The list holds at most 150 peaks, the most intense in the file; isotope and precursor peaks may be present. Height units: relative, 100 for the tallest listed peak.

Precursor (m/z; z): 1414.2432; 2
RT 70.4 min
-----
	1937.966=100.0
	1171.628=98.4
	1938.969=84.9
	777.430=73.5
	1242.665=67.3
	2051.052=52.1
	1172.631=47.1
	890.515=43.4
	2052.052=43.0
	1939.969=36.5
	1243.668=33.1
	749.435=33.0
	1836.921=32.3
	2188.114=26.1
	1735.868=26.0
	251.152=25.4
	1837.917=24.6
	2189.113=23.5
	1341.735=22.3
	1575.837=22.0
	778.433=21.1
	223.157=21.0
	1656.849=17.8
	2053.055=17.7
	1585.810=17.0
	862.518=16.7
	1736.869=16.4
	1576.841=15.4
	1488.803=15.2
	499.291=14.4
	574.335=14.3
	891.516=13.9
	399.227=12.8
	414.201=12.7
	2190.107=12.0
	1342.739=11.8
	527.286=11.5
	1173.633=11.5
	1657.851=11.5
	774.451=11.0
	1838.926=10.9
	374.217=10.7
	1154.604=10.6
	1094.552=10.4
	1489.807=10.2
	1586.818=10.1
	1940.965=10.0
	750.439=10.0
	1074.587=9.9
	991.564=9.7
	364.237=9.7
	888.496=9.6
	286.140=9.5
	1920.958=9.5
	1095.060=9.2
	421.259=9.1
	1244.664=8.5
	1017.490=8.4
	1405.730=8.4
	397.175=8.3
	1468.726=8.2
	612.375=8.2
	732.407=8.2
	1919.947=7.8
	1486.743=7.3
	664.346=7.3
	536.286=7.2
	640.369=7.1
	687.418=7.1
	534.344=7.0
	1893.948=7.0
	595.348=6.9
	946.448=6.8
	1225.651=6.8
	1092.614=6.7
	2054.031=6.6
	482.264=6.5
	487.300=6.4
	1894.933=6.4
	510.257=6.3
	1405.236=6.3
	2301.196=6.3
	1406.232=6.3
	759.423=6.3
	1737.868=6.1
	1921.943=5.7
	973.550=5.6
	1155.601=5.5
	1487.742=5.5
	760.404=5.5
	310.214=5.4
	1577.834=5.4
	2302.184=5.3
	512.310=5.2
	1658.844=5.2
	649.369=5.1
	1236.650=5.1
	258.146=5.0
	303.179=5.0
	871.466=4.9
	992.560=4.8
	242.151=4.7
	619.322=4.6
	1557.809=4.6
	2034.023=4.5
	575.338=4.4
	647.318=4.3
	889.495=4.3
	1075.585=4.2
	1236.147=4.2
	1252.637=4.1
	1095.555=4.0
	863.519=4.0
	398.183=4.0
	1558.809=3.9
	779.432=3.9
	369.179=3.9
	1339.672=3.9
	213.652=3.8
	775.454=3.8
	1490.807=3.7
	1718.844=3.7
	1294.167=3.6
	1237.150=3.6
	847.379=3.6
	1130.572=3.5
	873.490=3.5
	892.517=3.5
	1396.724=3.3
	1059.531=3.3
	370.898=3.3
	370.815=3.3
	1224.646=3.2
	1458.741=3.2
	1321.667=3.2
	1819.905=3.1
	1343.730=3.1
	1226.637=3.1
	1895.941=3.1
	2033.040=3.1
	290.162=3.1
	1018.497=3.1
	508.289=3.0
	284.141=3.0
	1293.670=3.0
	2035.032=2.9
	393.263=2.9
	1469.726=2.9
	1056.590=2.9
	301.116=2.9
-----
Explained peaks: 1937.966 = y17, 1171.628 = y10, 1938.969 = y17 isotope, 777.430 = b7, 1242.665 = y11, 2051.052 = y18, 1172.631 = y10 isotope, 890.515 = b8, 2052.052 = y18 isotope, 1939.969 = y17 2nd isotope, 1243.668 = y11 isotope, 749.435 = a7, 1836.921 = y16, 2188.114 = y19, 1735.868 = y15, 251.152 = int. LH, 1837.917 = y16 isotope, 2189.113 = y19 isotope, 1341.735 = y12, 1575.837 = y14, 778.433 = b7 isotope, 223.157 = int. LH-CO, 1656.849 = b15, 2053.055 = y18 2nd isotope, 1585.810 = b14, 862.518 = a8, 1736.869 = y15 isotope, 1576.841 = y14 isotope, 1488.803 = y13, 499.291 = a5, 574.335 = y5, 891.516 = b8 isotope, 399.227 = int. DGLL, 414.201 = b4, 2190.107 = y19 2nd isotope, 1342.739 = y12 isotope, 527.286 = b5, 1173.633 = y10 2nd isotope, 1657.851 = b15 isotope, 774.451 = y7, 1838.926 = y16 2nd isotope, 374.217 = y3, 1154.604 = y10-NH3, 1094.552 = y19^2+, 1489.807 = y13 isotope, 1586.818 = b14 isotope, 1940.965 = y17 3rd isotope, 750.439 = a7 isotope, 991.564 = b9, 364.237 = int. LLH, 888.496 = y8, 286.140 = int. DGL, 1920.958 = y17-H2O isotope, 1095.060 = y19^2+ isotope, 421.259 = int. GLLH, 1244.664 = y11 2nd isotope, 1405.730 = precursor-H2O^2+ isotope, 397.175 = b4-NH3, 1468.726 = b13-H2O, 612.375 = a6, 1919.947 = y17-H2O, 1486.743 = b13, 640.369 = b6, 687.418 = y6, 1092.614 = b10, 2054.031 = b18, 487.300 = y4, 510.257 = b5-NH3, 1405.236 = precursor-H2O^2+, 2301.196 = y20, 1406.232 = precursor-H2O^2+ 2nd isotope, 759.423 = b7-H2O, 1737.868 = y15 2nd isotope, 973.550 = b9-H2O, 1155.601 = y10-NH3 isotope, 1487.742 = b13 isotope, 760.404 = b7-NH3, 1577.834 = y14 2nd isotope, 2302.184 = y20 isotope, 1658.844 = b15 2nd isotope, 1236.650 = y22^2+ isotope, 303.179 = y2, 871.466 = y8-NH3, 992.560 = b9 isotope, 242.151 = b2, 1557.809 = a14, 2034.023 = y18-NH3, 575.338 = y5 isotope, 889.495 = y8 isotope, 1236.147 = y22^2+, 1252.637 = b11, 1095.555 = y19^2+ 2nd isotope, 863.519 = a8 isotope, 398.183 = int. PWN, 1558.809 = a14 isotope, 779.432 = b7 2nd isotope, 1339.672 = b12, 775.454 = y7 isotope, 1490.807 = y13 2nd isotope, 1718.844 = y15-NH3, 1294.167 = y23^2+ isotope, 1237.150 = y22^2+ 2nd isotope, 873.490 = b8-NH3, 892.517 = b8 2nd isotope, 1224.646 = y11-H2O, 1458.741 = a13, 1321.667 = b12-H2O, 2033.040 = y18-H2O, 284.141 = int. PW, 1293.670 = y23^2+, 2035.032 = y18-NH3 isotope, 1469.726 = b13-H2O isotope, 301.116 = int. QDG
Possible peptides:
* LQDGLLHITTC[Carbamidomethyl]SFVAPWNSLSLAQR (near certain)
Modifications: carbamidomethylation on C11
Molecular formula: C126H199N35O37S
Calculated monoisotopic mass: 2826.4487 Da
Intensity explained: 90%
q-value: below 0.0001
From protein: Metalloproteinase inhibitor 1 (TIMP1, P01033)
Species: Homo sapiens
Precursor neutral mass: 2826.472 Da
Residues whose order the peaks leave open: L1-Q2, P16-W17, Q24-R25

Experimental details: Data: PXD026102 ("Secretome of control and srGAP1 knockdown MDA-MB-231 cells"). The sample under study is from Homo sapiens. Conditions of this sample: strain: MDA-MB-231; material: conditioned medium (secretome); health: breast cancer; time: 48 h conditioning. The digest was prepared with trypsin. Source instrument: Q Exactive HF.